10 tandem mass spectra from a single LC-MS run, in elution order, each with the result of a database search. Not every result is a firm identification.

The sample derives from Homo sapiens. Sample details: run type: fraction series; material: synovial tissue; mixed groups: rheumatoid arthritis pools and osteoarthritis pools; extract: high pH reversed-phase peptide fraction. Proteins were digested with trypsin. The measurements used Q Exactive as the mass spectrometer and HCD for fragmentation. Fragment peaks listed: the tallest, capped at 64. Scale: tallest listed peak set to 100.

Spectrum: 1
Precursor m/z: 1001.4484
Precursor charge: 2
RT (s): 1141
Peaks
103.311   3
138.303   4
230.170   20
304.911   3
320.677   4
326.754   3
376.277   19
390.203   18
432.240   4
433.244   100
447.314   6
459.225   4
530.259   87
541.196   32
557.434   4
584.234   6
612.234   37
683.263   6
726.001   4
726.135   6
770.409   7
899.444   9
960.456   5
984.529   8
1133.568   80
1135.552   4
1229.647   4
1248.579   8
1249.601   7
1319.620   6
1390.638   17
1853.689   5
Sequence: [+229.1629]-C[+57.0215]C[+47.9847]AAADPHEC[+57.0215]YAK[+229.1629]
Posterior probability: 90%
PTMs: a TMT 6/10/11-plex tag on the N-terminus, carbamidomethylation on C1, trioxidation on C2, carbamidomethylation on C10 and a TMT 6/10/11-plex tag on K13
Precursor mass error: +1.3 ppm
Backbone bonds with an ion: 10 of 12
Protein: Albumin (ALB, P02768)
Taxon: Homo sapiens
What each peak is: 230.170 = tag ion | 376.277 = y(1) | 390.203 = b(1) | 447.314 = y(2) | 541.196 = b(2) | 584.234 = a(3) | 612.234 = b(3) | 683.263 = b(4) | 770.409 = y(4) | 899.444 = y(5) | 1133.568 = y(7) | 1248.579 = y(8) | 1319.620 = y(9)

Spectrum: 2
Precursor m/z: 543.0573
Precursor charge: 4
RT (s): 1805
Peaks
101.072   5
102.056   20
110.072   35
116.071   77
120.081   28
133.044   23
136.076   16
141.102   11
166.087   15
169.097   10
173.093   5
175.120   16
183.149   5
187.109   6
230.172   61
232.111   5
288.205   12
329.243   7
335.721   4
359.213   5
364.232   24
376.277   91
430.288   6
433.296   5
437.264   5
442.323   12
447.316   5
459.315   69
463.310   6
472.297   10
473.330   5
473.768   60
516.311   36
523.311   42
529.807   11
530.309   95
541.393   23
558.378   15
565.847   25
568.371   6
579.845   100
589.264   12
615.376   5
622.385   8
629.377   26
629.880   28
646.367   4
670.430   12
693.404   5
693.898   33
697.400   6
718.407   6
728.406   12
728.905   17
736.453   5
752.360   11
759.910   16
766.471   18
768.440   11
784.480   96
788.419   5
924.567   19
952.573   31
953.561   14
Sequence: [+229.1629]-EDDK[+229.1629]LVVEC[+57.0215]VM[+15.9949]K[+229.1629] at M+1
Posterior probability: 99%
PTMs: a TMT 6/10/11-plex tag on the N-terminus, a TMT 6/10/11-plex tag on K4, carbamidomethylation on C9, oxidation on M11 and a TMT 6/10/11-plex tag on K12
Backbone bonds with an ion: 10 of 11
Protein: Fatty acid-binding protein, adipocyte (FABP4, P15090)
Taxon: Homo sapiens
What each peak is: 102.056 = imm. E | 133.044 = imm. C(cam) | 230.172 = tag ion | 359.213 = b(1) | 376.277 = y(1) | 459.315 = y(2)-CH4SO | 473.768 = b(4)^2 | 523.311 = y(2) | 530.309 = b(5)^2 | 579.845 = b(6)^2 | 589.264 = b(3) | 622.385 = y(3) | 629.377 = b(7)^2 | 629.880 = b(7)^2 isotope | 693.898 = b(8)^2

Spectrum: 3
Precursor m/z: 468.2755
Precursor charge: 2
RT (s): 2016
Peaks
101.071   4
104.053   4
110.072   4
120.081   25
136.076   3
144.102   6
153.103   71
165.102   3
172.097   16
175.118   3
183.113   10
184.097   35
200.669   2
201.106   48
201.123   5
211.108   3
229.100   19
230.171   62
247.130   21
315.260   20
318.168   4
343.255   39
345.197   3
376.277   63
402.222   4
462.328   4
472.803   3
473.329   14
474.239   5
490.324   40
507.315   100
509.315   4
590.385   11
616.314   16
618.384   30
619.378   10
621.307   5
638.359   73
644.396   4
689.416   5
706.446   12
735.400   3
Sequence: [+229.1629]-LFGAAEV
Posterior probability: 90%
PTMs: a TMT 6/10/11-plex tag on the N-terminus
Precursor mass error: +4.0 ppm
Backbone bonds with an ion: 4 of 6
Protein: Spectrin alpha chain, non-erythrocytic 1 (SPTAN1, Q13813)
Taxon: Homo sapiens
Cleavage: one end was not made by the enzyme
What each peak is: 120.081 = imm. F | 230.171 = tag ion | 247.130 = y(2) | 315.260 = a(1) | 318.168 = y(3) | 343.255 = b(1) | 462.328 = a(2) | 490.324 = b(2) | 590.385 = a(4) | 618.384 = b(4) | 689.416 = b(5)

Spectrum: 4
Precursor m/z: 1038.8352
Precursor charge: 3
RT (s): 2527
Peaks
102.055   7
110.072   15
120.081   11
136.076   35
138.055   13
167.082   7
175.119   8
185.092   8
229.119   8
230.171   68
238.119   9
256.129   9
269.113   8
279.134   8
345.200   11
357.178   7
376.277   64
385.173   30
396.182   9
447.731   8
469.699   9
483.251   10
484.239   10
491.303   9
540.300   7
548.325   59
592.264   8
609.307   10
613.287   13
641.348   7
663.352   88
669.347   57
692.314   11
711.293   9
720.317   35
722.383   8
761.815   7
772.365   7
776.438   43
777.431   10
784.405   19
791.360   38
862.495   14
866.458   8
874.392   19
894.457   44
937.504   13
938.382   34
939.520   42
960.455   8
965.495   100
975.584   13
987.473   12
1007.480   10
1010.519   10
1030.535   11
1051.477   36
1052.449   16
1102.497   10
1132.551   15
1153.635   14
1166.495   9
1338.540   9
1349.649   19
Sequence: [+229.1629]-DC[+57.0215]SQAM[+15.9949]LNGDTTSGLYTIYLN[+0.9840]GDK[+229.1629] at M+2
Posterior probability: 85%
PTMs: a TMT 6/10/11-plex tag on the N-terminus, carbamidomethylation on C2, oxidation on M6, deamidation on N21 and a TMT 6/10/11-plex tag on K24
Backbone bonds with an ion: 12 of 23
Protein: Tenascin (TNC, P24821)
Taxon: Homo sapiens
What each peak is: 136.076 = imm. Y | 229.119 = LN[+0.9840] internal | 230.171 = tag ion | 345.200 = b(1) | 376.277 = y(1) | 491.303 = y(2) | 548.325 = y(3) | 592.264 = b(3) | 663.352 = y(4) | 720.317 = b(4) | 776.438 = y(5) | 791.360 = b(5) | 874.392 = b(6)-CH4SO | 938.382 = b(6) | 965.495 = y(16)-H2O^2 | 987.473 = b(7)-CH4SO | 1051.477 = b(7) | 1153.635 = y(8)

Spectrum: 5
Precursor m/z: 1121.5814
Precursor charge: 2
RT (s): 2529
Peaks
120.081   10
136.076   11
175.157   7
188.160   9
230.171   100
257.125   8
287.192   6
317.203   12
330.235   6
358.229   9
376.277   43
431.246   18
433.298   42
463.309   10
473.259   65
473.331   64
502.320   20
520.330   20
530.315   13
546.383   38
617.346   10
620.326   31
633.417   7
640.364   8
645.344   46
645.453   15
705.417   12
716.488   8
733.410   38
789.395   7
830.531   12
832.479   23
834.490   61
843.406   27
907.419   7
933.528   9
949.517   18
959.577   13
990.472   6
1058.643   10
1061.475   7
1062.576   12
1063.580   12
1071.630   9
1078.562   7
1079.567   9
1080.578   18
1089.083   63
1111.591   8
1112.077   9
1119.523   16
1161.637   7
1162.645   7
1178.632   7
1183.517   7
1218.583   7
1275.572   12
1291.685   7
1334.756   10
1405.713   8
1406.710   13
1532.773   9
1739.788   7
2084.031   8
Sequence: [+229.1629]-SNVDM[+15.9949]DFEVENAVLGK[+229.1629] at M+1
Posterior probability: 99%
PTMs: a TMT 6/10/11-plex tag on the N-terminus, oxidation on M5 and a TMT 6/10/11-plex tag on K16
Backbone bonds with an ion: 13 of 15
Protein: Coagulation factor XIII A chain (F13A1, P00488)
Taxon: Homo sapiens
What each peak is: 120.081 = imm. F | 230.171 = tag ion | 317.203 = b(1) | 376.277 = y(1) | 431.246 = b(2) | 433.298 = y(2) | 502.320 = a(3) | 530.315 = b(3) | 546.383 = y(3) | 617.346 = a(4) | 645.344 = b(4) | 645.453 = y(4) | 716.488 = y(5) | 830.531 = y(6) | 843.406 = b(6)-CH4SO | 959.577 = y(7) | 990.472 = b(7)-CH4SO | 1058.643 = y(8) | 1089.083 = p-CH4SO^2 | 1112.077 = p-H2O^2 | 1119.523 = b(8)-CH4SO | 1183.517 = b(8) | 1218.583 = b(9)-CH4SO | 1334.756 = y(10)

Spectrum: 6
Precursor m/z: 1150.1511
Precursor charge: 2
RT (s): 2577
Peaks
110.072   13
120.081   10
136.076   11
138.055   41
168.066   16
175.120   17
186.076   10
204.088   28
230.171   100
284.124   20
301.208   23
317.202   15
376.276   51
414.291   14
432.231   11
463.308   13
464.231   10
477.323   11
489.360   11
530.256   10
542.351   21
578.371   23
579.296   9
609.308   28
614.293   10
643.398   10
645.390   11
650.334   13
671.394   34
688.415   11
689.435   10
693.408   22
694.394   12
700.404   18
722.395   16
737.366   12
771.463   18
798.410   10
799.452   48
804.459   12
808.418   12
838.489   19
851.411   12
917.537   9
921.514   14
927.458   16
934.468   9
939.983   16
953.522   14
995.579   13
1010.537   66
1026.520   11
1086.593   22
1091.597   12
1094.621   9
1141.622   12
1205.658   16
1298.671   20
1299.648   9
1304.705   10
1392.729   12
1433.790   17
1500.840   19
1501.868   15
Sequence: [+229.1629]-ALQEQPVVNAVIDDTTK[+229.1629]
Posterior probability: 99%
PTMs: a TMT 6/10/11-plex tag on the N-terminus and a TMT 6/10/11-plex tag on K17
Precursor mass error: +1.7 ppm
Backbone bonds with an ion: 13 of 16
Protein: Dihydrolipoyllysine-residue succinyltransferase component of 2-oxoglutarate dehydrogenase complex, mitochondrial (DLST, P36957)
Taxon: Homo sapiens
Cleavage: one end was not made by the enzyme
What each peak is: 230.171 = tag ion | 301.208 = b(1) | 376.276 = y(1) | 414.291 = b(2) | 477.323 = y(2) | 542.351 = b(3) | 578.371 = y(3) | 643.398 = a(4) | 671.394 = b(4) | 693.408 = y(4) | 799.452 = b(5) | 808.418 = y(5) | 921.514 = y(6) | 995.579 = b(7) | 1141.622 = p-NH3^2 | 1205.658 = y(9) | 1500.840 = y(12)

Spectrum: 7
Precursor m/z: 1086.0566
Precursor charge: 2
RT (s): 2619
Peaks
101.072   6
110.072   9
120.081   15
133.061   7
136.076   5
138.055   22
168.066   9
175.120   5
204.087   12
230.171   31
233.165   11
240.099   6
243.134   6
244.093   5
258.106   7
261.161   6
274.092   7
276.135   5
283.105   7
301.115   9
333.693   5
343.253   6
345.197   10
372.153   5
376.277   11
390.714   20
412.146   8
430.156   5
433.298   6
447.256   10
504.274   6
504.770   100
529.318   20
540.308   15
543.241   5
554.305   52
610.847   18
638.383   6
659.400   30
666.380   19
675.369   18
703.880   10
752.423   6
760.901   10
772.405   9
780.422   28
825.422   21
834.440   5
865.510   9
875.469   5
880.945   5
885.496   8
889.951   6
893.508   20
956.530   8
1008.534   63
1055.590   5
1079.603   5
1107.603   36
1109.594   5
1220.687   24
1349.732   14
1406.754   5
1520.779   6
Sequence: [+229.1629]-LDAENAIVHM[+15.9949]GGQWLGGR at M+2
Posterior probability: 35%
Not ruled out: [+229.1629]-LDAENAIVHM[+15.9949]GGQ[+0.9840]WLGGR at M+1, 15%
Either deamidation, or the instrument picked a heavier isotope.
What each peak is, assuming the first: 101.072 = imm. Q | 110.072 = imm. H | 175.120 = y(1) | 230.171 = tag ion | 343.253 = b(1) | 529.318 = b(3) | 772.405 = b(5) | 825.422 = b(6)-H2O | 956.530 = b(7) | 1055.590 = b(8)

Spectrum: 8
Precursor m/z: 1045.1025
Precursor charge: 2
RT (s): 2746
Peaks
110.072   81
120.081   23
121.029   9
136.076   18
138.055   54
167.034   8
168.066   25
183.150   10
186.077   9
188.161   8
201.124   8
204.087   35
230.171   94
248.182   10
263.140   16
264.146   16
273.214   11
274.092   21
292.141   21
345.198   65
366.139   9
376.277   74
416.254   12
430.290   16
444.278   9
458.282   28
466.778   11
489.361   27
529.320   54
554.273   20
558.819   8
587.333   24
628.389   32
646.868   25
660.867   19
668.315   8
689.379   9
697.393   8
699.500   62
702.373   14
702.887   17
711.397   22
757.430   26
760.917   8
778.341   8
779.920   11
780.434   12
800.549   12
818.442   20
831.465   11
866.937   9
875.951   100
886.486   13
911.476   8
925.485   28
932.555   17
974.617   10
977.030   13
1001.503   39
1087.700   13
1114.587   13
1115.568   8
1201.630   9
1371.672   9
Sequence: [+229.1629]-DIAVEEDLSSTPLLK[+229.1629] at M+1
Posterior probability: 99%
PTMs: a TMT 6/10/11-plex tag on the N-terminus and a TMT 6/10/11-plex tag on K15
Backbone bonds with an ion: 12 of 14
Protein: Neutrophil cytosol factor 4 (NCF4, Q15080)
Taxon: Homo sapiens
What each peak is: 230.171 = tag ion | 345.198 = b(1) | 376.277 = y(1) | 430.290 = a(2) | 458.282 = b(2) | 489.361 = y(2) | 529.320 = b(3) | 628.389 = b(4) | 699.500 = y(4) | 757.430 = b(5) | 800.549 = y(5) | 974.617 = y(7) | 1001.503 = b(7) | 1087.700 = y(8) | 1114.587 = b(8) | 1201.630 = b(9)

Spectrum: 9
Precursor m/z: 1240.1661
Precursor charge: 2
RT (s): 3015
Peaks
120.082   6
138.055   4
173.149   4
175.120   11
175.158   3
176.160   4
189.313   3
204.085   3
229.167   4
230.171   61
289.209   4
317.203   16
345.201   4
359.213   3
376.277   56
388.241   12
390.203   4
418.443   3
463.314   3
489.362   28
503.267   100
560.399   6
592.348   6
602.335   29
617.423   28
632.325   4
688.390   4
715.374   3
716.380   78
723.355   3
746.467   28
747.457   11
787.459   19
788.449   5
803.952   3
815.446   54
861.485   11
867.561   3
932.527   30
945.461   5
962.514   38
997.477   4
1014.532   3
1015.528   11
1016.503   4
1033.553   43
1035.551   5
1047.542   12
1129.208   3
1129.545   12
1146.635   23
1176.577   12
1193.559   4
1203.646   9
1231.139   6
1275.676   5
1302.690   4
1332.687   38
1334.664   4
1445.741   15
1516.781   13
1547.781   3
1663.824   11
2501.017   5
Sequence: [+229.1629]-SADVNVFAIGVEDADEGALK[+229.1629] at M+1
Posterior probability: 99%
PTMs: a TMT 6/10/11-plex tag on the N-terminus and a TMT 6/10/11-plex tag on K20
Backbone bonds with an ion: 18 of 19
Protein: Collagen alpha-3(VI) chain (COL6A3, P12111)
Taxon: Homo sapiens
What each peak is: 120.082 = imm. F | 230.171 = tag ion | 289.209 = a(1) | 317.203 = b(1) | 376.277 = y(1) | 388.241 = b(2) | 489.362 = y(2) | 503.267 = b(3) | 560.399 = y(3) | 602.335 = b(4) | 617.423 = y(4) | 716.380 = b(5) | 746.467 = y(5) | 815.446 = b(6) | 861.485 = y(6) | 932.527 = y(7) | 962.514 = b(7) | 1015.528 = b(8)-H2O | 1033.553 = b(8) | 1047.542 = y(8) | 1146.635 = b(9) | 1203.646 = b(10) | 1231.139 = p-NH3^2 | 1275.676 = y(10) | 1332.687 = y(11)

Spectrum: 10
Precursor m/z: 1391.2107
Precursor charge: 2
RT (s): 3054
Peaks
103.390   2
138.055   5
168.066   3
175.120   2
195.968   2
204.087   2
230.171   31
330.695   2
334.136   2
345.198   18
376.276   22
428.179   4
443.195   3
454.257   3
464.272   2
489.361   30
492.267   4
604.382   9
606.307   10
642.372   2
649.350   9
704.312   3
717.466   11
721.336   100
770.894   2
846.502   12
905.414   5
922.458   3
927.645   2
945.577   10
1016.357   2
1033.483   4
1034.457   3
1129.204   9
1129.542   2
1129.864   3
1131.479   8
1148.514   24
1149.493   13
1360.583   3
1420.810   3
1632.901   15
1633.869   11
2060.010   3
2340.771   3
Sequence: [+229.1629]-DFNDPSQDPDFTQVVELDLK[+229.1629] at M+1
Posterior probability: 99%
PTMs: a TMT 6/10/11-plex tag on the N-terminus and a TMT 6/10/11-plex tag on K20
Backbone bonds with an ion: 14 of 19
Protein: Cytoplasmic aconitate hydratase (ACO1, P21399)
Taxon: Homo sapiens
What each peak is: 230.171 = tag ion | 345.198 = b(1) | 376.276 = y(1) | 428.179 = DPSQ internal | 464.272 = a(2) | 489.361 = y(2) | 492.267 = b(2) | 604.382 = y(3) | 606.307 = b(3) | 704.312 = b(4)-NH3 | 717.466 = y(4) | 721.336 = b(4) | 846.502 = y(5) | 905.414 = b(6) | 945.577 = y(6) | 1033.483 = b(7) | 1131.479 = b(8)-NH3 | 1148.514 = b(8) | 1360.583 = b(10) | 1420.810 = y(10) | 1632.901 = y(12)